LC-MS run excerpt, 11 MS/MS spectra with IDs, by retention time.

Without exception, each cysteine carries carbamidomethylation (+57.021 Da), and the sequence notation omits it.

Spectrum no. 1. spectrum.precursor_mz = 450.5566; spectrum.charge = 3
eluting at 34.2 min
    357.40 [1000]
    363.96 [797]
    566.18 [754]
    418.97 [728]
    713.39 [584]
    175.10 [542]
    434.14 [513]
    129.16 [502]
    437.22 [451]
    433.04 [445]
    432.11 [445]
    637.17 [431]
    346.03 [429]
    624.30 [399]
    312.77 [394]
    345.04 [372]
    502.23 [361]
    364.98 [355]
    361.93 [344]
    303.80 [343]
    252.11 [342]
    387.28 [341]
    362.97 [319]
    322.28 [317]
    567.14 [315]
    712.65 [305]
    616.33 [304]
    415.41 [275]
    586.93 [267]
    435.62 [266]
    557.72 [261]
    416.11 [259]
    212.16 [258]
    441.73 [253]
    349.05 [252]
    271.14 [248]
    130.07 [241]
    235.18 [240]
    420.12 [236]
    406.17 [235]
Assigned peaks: b2 at 252.11, b3-NH3 at 349.05, y6^2 at 357.40, b8-NH3^2 or b8-H2O^2 at 416.11, b4 at 437.22, y4 at 502.23, b5 at 566.18, b5 13C at 567.14, y5 at 616.33, b6 at 637.17, y6 at 713.39
Peptide candidates:
* NHNAEAPNLQNK (0.99)
PTMs: none
Mass error: -0.3 ppm

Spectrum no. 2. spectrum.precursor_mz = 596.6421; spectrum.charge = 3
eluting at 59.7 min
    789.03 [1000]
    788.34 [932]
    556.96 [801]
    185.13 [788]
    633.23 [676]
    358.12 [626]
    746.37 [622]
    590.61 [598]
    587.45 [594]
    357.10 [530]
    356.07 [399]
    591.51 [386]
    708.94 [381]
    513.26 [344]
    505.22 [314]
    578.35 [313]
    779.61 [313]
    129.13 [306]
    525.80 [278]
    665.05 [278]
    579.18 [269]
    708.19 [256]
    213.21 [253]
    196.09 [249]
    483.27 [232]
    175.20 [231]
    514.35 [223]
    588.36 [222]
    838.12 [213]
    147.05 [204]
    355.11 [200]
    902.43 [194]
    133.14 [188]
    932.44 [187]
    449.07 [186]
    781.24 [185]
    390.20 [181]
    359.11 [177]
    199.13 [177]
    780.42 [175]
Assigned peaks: y1 at 175.20, a2 at 185.13, b2 at 213.21, b3-H2O at 355.11, y4 at 513.26, y9^2 at 556.96, p-H2O^3 at 590.61, y11^2 at 665.05, y12^2 at 708.19, y13^2 at 788.34, y14^2 at 838.12, y7 at 902.43
Peptide candidates:
* LVCSSEPITCKPQLR (0.99)
PTMs: only the fixed ones
Mass error: -1.4 ppm

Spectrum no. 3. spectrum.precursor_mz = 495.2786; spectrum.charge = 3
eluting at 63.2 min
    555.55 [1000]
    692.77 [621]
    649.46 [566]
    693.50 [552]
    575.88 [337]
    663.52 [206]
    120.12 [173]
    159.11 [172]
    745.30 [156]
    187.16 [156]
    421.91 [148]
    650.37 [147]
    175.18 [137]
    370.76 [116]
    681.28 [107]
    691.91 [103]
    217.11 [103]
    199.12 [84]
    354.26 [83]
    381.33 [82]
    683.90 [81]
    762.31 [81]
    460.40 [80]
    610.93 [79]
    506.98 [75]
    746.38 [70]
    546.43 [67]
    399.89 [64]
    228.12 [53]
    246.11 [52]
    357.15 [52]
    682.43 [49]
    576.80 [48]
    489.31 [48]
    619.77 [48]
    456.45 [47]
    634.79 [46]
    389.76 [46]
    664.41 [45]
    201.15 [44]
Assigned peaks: b2 at 159.11, y1 at 175.18, b3-H2O at 228.12, b3 at 246.11, b4-H2O at 357.15, y10^3 at 370.76, y7^2 at 399.89, y8^2 at 456.45, y9^2 at 506.98, y10-H2O^2 at 546.43, y10^2 at 555.55, y11-H2O^2 at 610.93, y11^2 at 619.77, y12^2 at 663.52, y13^2 at 691.91, y6-H2O at 693.50
Peptide candidates:
* TGSEPTLSPALVRR (0.99)
PTMs: none
Mass error: -1.0 ppm

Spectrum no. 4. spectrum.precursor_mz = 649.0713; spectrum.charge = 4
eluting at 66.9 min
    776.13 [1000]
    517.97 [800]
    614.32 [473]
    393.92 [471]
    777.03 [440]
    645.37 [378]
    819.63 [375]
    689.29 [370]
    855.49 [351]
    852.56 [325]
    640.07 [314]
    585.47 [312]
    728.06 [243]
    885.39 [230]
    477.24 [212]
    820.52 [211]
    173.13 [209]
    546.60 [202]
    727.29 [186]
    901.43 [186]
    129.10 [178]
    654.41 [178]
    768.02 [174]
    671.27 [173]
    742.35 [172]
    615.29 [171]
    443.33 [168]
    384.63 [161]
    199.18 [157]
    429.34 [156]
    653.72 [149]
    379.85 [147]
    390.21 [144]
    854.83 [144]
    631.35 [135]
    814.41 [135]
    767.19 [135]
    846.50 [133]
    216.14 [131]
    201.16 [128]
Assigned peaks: a2 at 173.13, b2 at 201.16, y3 at 390.21, b8^2 at 393.92, b9^2 at 443.33, y4 at 477.24, y13^3 at 517.97, y14^3 at 546.60, y5 at 614.32, y5 13C at 615.29, y11^2 at 653.72, b7-H2O at 671.27, b7 at 689.29, y6 or y12^2 at 727.29, y13^2 at 776.13, y7 at 814.41, y14^2 at 819.63, y15^2 at 854.83, b9 at 885.39, y8 at 901.43
Peptide candidates:
* SLSKGESPVASPFQNYSSIHSQSR (0.99)
PTMs: none
Mass error: -0.3 ppm

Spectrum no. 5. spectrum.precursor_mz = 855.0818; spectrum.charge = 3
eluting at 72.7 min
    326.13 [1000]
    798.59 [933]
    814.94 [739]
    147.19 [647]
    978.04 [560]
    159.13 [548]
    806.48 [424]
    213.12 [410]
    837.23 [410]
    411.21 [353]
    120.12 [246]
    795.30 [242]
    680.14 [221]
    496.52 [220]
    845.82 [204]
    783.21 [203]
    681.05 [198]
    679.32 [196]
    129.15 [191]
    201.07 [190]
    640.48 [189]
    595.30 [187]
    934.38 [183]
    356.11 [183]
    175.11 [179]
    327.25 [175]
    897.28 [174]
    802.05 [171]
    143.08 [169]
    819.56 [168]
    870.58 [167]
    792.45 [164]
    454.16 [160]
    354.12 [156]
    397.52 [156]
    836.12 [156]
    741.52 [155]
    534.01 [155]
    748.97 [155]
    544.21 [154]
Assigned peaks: y1-H2O at 129.15, a2 at 143.08, y1 at 147.19, b5 at 496.52, y13^2 at 748.97, y21^3 at 798.59, y15^2 at 870.58, y8 or y16^2 at 934.38, y17^2 at 978.04
Peptide candidates:
* VAPDLISQQDTCVDSTSSLRENK (0.90)
PTMs: only the fixed ones
Mass error: +0.2 ppm

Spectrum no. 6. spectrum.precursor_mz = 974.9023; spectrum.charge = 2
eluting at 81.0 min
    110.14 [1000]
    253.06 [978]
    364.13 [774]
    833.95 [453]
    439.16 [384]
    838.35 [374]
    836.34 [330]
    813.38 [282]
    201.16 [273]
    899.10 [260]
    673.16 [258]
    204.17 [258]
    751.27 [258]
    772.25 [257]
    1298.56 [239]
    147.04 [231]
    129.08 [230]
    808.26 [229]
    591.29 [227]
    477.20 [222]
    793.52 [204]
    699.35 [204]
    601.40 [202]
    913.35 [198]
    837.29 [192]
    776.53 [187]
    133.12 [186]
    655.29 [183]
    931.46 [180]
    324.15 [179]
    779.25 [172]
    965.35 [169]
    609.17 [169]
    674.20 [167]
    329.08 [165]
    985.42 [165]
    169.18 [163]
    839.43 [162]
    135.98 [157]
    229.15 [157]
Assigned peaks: y1-H2O at 129.08, Y immonium at 135.98, y1 at 147.04, y2 at 204.17, b2 at 253.06, b3 at 324.15, y3 at 364.13, b4 at 439.16, y4 at 477.20, y5 at 591.29, b6-H2O at 655.29, b6 at 673.16, y6 at 751.27, b13^2 at 793.52, a7 at 808.26, y13^2 at 813.38, b7 at 836.34, b7 13C at 837.29, y7 at 838.35, y7 13C at 839.43, y8 at 985.42
Peptide candidates:
* HDADSFYQFSCNICGK (0.99)
PTMs: only the fixed ones
Mass error: +1.1 ppm

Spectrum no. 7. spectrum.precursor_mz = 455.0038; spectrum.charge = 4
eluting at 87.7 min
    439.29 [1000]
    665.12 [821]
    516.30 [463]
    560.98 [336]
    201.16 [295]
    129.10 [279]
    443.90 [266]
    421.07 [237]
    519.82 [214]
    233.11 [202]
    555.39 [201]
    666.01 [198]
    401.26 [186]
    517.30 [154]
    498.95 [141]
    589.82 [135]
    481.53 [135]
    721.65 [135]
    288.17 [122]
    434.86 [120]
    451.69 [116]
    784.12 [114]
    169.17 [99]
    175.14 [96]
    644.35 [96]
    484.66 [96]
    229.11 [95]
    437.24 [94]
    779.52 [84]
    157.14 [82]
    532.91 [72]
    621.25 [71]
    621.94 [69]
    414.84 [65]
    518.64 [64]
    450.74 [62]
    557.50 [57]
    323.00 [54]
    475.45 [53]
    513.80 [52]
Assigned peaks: y1-H2O at 157.14, y1 at 175.14, y3^2 at 201.16, a2 at 233.11, y2 at 288.17, y3 at 401.26, y11^3 at 414.84, b12^3 at 434.86, b8-H2O^2 or y12^3 at 443.90, p-H2O^4 at 450.74, b9^2 or y13^3 at 481.53, y4 at 516.30, y4 13C at 517.30, y14^3 at 519.82, y15^3 at 557.50, y11^2 at 621.25, y5 at 644.35, y12^2 at 665.12, y13^2 at 721.65
Peptide candidates:
* M(ox)LDISGDRGVLKDIIR (0.99)
PTMs: oxidation on M1
Mass error: -0.9 ppm

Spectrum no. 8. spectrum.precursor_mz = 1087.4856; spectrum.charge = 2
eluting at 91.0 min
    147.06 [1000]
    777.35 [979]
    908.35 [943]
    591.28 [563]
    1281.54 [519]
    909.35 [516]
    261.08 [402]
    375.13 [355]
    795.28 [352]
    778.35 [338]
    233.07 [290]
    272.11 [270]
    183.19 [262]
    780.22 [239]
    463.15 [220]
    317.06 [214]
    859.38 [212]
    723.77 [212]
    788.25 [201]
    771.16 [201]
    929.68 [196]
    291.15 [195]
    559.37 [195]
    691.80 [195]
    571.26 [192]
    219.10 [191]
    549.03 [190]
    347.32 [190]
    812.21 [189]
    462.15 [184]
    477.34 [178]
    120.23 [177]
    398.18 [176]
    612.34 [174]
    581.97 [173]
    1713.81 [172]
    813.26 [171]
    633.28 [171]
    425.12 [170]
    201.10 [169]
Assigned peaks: a2 at 233.07, b2 at 261.08, b3 at 375.13, b4 at 462.15, y4 at 477.34, y5 at 591.28, y6 at 777.35, y6 13C at 778.35, b7-H2O at 788.25, y7 at 908.35, y7 13C at 909.35, y10 at 1281.54
Peptide candidates:
* M(ox)LNSNTESPYLMWNNSTR (0.90)
PTMs: oxidation on M1
Mass error: -0.1 ppm

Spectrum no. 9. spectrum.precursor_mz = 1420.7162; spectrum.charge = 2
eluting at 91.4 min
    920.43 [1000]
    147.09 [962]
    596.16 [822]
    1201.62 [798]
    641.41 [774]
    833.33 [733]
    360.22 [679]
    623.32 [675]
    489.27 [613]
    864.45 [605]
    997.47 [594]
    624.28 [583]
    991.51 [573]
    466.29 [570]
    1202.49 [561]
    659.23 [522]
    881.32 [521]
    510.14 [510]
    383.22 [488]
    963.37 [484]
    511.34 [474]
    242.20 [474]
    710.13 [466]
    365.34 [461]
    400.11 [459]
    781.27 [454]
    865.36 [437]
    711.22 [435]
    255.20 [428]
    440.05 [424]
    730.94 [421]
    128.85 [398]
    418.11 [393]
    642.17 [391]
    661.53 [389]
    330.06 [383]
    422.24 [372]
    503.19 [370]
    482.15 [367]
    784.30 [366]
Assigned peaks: y1 at 147.09, b3-H2O at 242.20, y4 at 360.22, b5 at 418.11, y5 at 489.27, b7-H2O at 641.41, b7 at 659.23, y8 at 833.33, y9 at 920.43, y10 at 991.51, b11 at 997.47, y12 at 1201.62, y12 13C at 1202.49
Peptide candidates:
* GTTSAQLPGLAQENATVPIASSQEEAAAK (0.90)
PTMs: none
Mass error: -0.7 ppm

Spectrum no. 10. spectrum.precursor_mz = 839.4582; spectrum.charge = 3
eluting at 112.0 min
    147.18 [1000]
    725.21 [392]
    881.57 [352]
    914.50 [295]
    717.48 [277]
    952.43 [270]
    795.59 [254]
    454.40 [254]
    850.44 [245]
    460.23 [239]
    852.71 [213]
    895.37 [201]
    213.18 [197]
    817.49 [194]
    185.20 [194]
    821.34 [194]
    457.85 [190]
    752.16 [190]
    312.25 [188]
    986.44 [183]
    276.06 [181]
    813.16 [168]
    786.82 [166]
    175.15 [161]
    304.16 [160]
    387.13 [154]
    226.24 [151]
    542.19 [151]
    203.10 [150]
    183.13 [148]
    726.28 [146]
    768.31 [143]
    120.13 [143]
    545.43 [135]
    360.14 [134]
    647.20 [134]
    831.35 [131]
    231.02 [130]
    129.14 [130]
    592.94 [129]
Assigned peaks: F immonium at 120.13, y1 at 175.15, a3 at 276.06, b3 at 304.16, y2 at 312.25, a5 at 460.23, b6 at 545.43, y14^2 or b16-H2O^2 at 717.48, y6 at 725.21, y6 13C at 726.28, y7-NH3 at 821.34, y18^2 at 881.57, y8 at 895.37, y9 at 952.43, y20^2 at 986.44
Peptide candidates:
* VFGALGPIGPSSPGLTLGGLAVNEHR (0.90)
PTMs: none
Mass error: -0.8 ppm

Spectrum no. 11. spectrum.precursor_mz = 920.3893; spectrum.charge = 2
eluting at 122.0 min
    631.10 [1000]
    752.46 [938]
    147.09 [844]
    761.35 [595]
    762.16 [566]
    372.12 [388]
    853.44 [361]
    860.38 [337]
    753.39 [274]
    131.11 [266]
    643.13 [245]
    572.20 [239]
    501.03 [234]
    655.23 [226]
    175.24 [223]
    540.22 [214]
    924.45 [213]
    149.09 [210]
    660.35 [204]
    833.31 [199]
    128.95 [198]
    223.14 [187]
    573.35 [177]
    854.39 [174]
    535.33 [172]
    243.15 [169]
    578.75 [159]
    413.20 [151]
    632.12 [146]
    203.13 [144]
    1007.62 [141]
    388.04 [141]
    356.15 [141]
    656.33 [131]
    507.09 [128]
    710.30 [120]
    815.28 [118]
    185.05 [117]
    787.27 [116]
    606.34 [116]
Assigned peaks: y1 at 175.24, b2 at 243.15, b3 at 372.12, b4 at 501.03, y9^2 at 540.22, b6 at 761.35, y7-H2O at 815.28, y7 at 833.31, b7 at 860.38
Peptide candidates:
* KNEEMEVM(ox)EVEDEGR (0.99)
PTMs: oxidation on M8
Mass error: -1.2 ppm

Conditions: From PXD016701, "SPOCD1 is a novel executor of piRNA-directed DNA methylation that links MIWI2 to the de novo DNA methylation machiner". The sample is from Mus musculus. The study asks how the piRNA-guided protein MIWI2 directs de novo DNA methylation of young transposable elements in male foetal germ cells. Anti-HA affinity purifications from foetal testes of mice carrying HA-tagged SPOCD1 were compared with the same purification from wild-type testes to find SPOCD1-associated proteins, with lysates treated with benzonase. Sample details: material: foetal testis; time: embryonic day 16.5; genotype: wild type; treatment: benzonase; extract: anti-HA immunoprecipitation. Digestion protease: trypsin. Mass spectrometer Orbitrap Fusion Lumos, fragmentation HCD. Fragment m/z values are accurate only to about 0.5.